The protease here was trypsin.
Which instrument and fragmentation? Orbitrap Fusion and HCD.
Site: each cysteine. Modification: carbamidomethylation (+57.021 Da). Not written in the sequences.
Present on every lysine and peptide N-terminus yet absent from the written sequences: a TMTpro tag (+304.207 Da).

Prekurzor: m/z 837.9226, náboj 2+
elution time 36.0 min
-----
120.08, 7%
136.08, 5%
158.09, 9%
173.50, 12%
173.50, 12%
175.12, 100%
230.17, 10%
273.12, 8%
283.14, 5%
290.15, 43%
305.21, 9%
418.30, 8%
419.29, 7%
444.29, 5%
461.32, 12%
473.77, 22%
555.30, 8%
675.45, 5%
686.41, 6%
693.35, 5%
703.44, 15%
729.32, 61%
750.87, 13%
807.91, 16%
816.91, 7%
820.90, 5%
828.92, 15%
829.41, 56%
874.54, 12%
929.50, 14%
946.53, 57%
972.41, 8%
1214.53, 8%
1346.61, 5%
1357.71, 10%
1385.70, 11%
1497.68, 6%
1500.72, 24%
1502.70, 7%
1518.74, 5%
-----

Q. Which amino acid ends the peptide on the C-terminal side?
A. Arginine, written R.

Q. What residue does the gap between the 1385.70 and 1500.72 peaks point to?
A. The match is aspartate (D): gap 115.02, residue mass 115.03.

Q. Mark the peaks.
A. {"y1 +R": 175.12, "y2 +D": 290.15, "y5 +YFE": 729.32, "y7 +QD": 972.41, "y9 +IE": 1214.53, "b1 +R": 461.32, "b3 +IE": 703.44, "b5 +QD": 946.53, "b5^2": 473.77, "b6^2 +Y": 555.30, "b8 +FE": 1385.70, "b8^2": 693.35, "b9 +D": 1500.72, "b9^2": 750.87, "y1-17": 158.09, "y2-17": 273.12, "b3-17": 686.41, "b5-17": 929.50, "a3": 675.45, "a8": 1357.71, "precursor-18^2": 828.92, "precursor-17^2": 829.41, "F immonium": 120.08, "Y immonium": 136.08, "intact tag": 305.21}

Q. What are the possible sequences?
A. {"RIEQDYFEDR": 0.99}